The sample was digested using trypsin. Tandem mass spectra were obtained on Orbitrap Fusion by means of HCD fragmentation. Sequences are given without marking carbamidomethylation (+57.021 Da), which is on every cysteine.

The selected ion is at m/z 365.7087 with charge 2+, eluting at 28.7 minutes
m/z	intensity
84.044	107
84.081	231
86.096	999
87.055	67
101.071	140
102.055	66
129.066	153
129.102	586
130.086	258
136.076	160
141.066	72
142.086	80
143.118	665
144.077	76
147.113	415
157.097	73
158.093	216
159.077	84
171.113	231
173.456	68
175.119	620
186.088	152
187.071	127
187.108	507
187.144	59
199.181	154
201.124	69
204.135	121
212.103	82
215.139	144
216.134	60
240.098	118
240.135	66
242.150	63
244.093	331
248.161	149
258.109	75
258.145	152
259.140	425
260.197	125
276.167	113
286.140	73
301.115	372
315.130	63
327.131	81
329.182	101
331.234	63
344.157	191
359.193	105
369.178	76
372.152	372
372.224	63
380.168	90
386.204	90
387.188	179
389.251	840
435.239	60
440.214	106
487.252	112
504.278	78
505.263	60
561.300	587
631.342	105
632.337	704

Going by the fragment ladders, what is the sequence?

Neutral precursor mass: 729.403 Da, from m/z 365.7087 at charge 2+.

y series, C-terminal end first, starting from the mass of water plus a proton (19.018):
y1 147.113: +128.095 = K
y2 260.197: +113.084 = L/I
y3 331.234: +71.037 = A
y? 631.342: +300.108 = a mass that would fit H + Y, or N + W
Subtracting the last y ion from MH+: 99.07 = V

b ladder, starting at 1.007 for a proton, read from the N-terminus:
b? 157.097: +156.090 = a mass that would fit R, or G + V
b? 286.140: +129.043 = E

The complement of y 631.342 lies 57.02 from b 157.097: G
The complement of y 331.234 lies 114.04 from b 286.140: N

matched_peptide = VGENAIK; calculated_mass = 729.402 Da. The mass differences alone cannot distinguish L from I.

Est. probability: 99%
Annotation: E-H2O immonium at 84.04 | K-NH3 immonium at 84.08 | L/I immonium at 86.10 | N immonium at 87.06 | E immonium at 102.06 | a2 at 129.10 | y1-NH3 at 130.09 | y1 at 147.11 | b2 at 157.10 | a3 at 258.15 | y2 at 260.20 | b3 at 286.14 | internal-GEN at 301.12 | internal-ENA at 315.13 | y3 at 331.23 | internal-GENA at 372.15 | y6 at 631.34